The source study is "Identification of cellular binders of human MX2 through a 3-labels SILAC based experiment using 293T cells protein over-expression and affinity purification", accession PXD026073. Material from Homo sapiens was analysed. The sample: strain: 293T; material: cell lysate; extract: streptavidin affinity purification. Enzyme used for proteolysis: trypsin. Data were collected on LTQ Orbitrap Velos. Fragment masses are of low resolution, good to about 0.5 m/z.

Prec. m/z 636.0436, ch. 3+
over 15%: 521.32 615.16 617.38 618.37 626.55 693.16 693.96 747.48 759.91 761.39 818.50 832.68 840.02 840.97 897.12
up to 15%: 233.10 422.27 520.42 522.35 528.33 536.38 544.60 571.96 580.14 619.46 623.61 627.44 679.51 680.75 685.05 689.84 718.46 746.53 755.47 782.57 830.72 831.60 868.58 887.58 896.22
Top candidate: LGEDLNK(+4)WQALLVQIR(+6)
P(correct): 99%
Modifications: a SILAC label on K7 and a heavy SILAC label on R16
Molecular formula: C80[13C]6H138[2H]4N24O24
Explained intensity: 24%
Annotation:
422.27,y(3)
521.32,y(4)
522.35,y(4) isotope
528.33,b(5)
580.14,b(10)++
617.38,y(5)-NH3
689.84,y(11)++
747.48,y(6)
818.50,y(7)
868.58,y(14)++
897.12,y(15)++